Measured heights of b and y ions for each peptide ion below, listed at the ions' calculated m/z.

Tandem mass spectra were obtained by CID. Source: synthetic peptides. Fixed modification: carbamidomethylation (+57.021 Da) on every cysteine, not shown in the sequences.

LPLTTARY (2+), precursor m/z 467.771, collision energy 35
182.081:0.110 y1+
211.144:0.140 b2+
324.228:0.060 b3+
338.182:0.020 y2+
362.703:0.040 y6++
377.235:0.150 b7++
409.219:0.070 y3+
411.229:1.000 y7++
425.276:0.040 b4+
510.267:0.170 y4+
526.324:0.020 b5+
611.315:0.300 y5+
724.399:0.290 y6+
753.462:0.070 b7+
821.452:0.080 y7+

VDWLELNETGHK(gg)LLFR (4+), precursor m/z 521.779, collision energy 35
215.103:0.070 b2+
322.187:0.020 y2+
362.545:0.020 y8+++
395.750:0.010 y5++
401.182:0.040 b3+
435.271:0.030 y3+
443.574:0.100 y10+++
464.280:0.040 y6++
481.269:0.110 y11+++
492.791:0.070 y7++
512.920:0.070 b12+++
543.314:0.250 y8++
548.355:0.010 y4+
561.977:0.070 y13+++
607.836:0.160 y9++
624.004:1.000 y14+++
643.309:0.080 b5+
647.807:0.020 b11++
662.346:0.290 y15+++
664.857:0.220 y10++
721.399:0.040 y11++
756.393:0.030 b6+
785.920:0.060 y12++
842.462:0.040 y13++

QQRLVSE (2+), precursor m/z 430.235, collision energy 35
148.060:0.190 y1+
235.092:1.000 y2+
257.124:0.024 b2+
313.193:0.024 b5++
334.161:0.095 y3+
356.709:0.143 b6++
366.206:0.012 y6++
413.226:0.214 b3+
447.245:0.012 y4+
526.310:0.036 b4+
603.346:0.083 y5+
625.378:0.345 b5+
712.410:0.083 b6+
731.405:0.024 y6+

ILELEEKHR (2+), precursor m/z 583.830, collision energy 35
175.119:0.337 y1+
227.175:0.326 b2+
285.161:0.043 y4++
312.178:0.880 y2+
349.683:0.022 y5++
356.218:0.424 b3+
406.225:0.304 y6++
428.245:0.011 b7++
440.273:0.543 y3+
469.302:0.120 b4+
470.746:1.000 y7++
496.774:0.011 b8++
527.288:0.957 y8++
569.315:0.652 y4+
598.345:0.130 b5+
698.358:0.750 y5+
727.387:0.326 b6+
811.442:0.793 y6+
855.482:0.337 b7+
940.485:0.859 y7+
992.541:0.543 b8+
1053.569:0.033 y8+

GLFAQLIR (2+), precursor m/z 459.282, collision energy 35
171.113:0.100 b2+
175.119:0.140 y1+
288.203:0.320 y2+
318.181:0.170 b3+
374.229:1.000 y6++
389.218:0.160 b4+
401.287:0.170 y3+
517.277:0.080 b5+
529.346:0.320 y4+
600.383:0.400 y5+
630.361:0.240 b6+
743.445:0.210 b7+
747.451:0.440 y6+

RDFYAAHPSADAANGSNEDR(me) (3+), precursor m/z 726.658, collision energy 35
272.135:0.020 b2+
304.162:0.060 y2+
431.204:0.230 b7++
433.204:0.020 y3+
479.730:0.030 b8++
523.246:0.120 b9++
547.247:0.030 y4+
558.765:0.070 b10++
567.245:0.030 y11++
582.267:0.030 b4+
610.761:0.020 y12++
616.278:0.370 b11++
634.279:0.070 y5+
651.797:0.310 b12++
653.304:0.110 b5+
659.287:0.840 y13++
687.315:0.300 b13++
691.301:0.210 y6+
744.337:0.130 b14++
763.335:0.020 y15++
772.847:0.050 b15++
798.854:0.020 y16++
805.344:0.280 y7+
816.363:0.030 b16++
861.400:1.000 b7+
873.385:0.020 b17++
876.381:0.260 y8+
880.385:0.010 y17++
937.906:0.110 b18++
947.418:0.260 y9+
953.919:0.040 y18++
995.420:0.180 b19++
1011.433:0.020 y19++
1045.485:0.030 b9+
1062.445:0.150 y10+
1116.522:0.020 b10+
1133.482:0.110 y11+
1220.514:0.080 y12+
1231.549:0.020 b11+
1317.567:0.190 y13+

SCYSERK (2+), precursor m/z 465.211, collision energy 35
147.113:0.020 y1+
248.070:0.290 b2+
303.214:0.280 y2+
341.680:0.060 y5++
392.158:0.030 b6++
411.133:0.100 b3+
421.695:0.320 y6++
432.257:0.080 y3+
498.165:0.020 b4+
519.289:0.390 y4+
627.208:0.030 b5+
682.352:1.000 y5+
783.309:0.090 b6+

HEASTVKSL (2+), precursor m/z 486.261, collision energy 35
219.134:0.270 y2+
267.109:0.360 b2+
338.146:0.060 b3+
347.229:0.230 y3+
377.198:0.040 b7++
420.714:0.780 b8++
425.178:0.040 b4+
446.297:0.050 y4+
526.226:0.070 b5+
547.345:0.020 y5+
625.294:1.000 b6+
634.377:0.100 y6+
705.414:0.480 y7+
753.389:0.540 b7+
834.457:0.200 y8+

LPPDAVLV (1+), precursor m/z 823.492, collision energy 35
423.224:0.040 b4+
494.261:0.110 b5+
593.329:0.880 b6+
613.356:0.100 y6+
706.413:1.000 b7+
710.408:0.190 y7+

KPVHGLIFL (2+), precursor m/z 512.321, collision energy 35
226.155:0.020 b2+
279.170:0.300 y2+
325.223:0.030 b3+
373.240:0.080 b7++
392.254:0.020 y3+
446.774:1.000 b8++
448.274:0.020 y8++
462.282:0.050 b4+
632.388:0.070 b6+
699.419:0.060 y6+
745.472:0.450 b7+
798.487:0.020 y7+
892.540:0.070 b8+
895.540:0.020 y8+

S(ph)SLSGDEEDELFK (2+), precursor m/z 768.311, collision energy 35
294.181:0.180 y2+
368.122:0.340 b3+
390.692:0.020 y6++
407.265:0.210 y3+
455.154:0.290 b4+
512.175:0.050 b5+
536.308:0.100 y4+
541.238:0.030 y9++
584.754:0.090 y10++
627.202:0.080 b6+
641.296:0.400 y11++
651.335:0.220 y5+
684.812:0.030 y12++
756.245:0.070 b7+
780.377:0.220 y6+
885.287:0.030 b8+
909.420:0.250 y7+
1000.314:0.050 b9+
1024.447:0.240 y8+
1081.468:0.710 y9+
1129.357:0.030 b10+
1168.500:1.000 y10+
1242.441:0.030 b11+
1281.584:0.030 y11+
1389.509:0.060 b12+

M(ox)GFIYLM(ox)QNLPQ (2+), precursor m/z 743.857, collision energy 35
244.129:0.400 y2+
352.133:0.050 b3+
357.213:0.070 y3+
465.217:0.090 b4+
471.256:0.020 y4+
599.315:0.100 y5+
628.280:0.120 b5+
859.434:0.100 y7+
888.399:0.090 b7+
1016.458:0.030 b8+
1022.498:0.170 y8+
1130.501:0.070 b9+
1135.582:0.020 y9+
1243.585:1.000 b10+
1340.638:0.080 b11+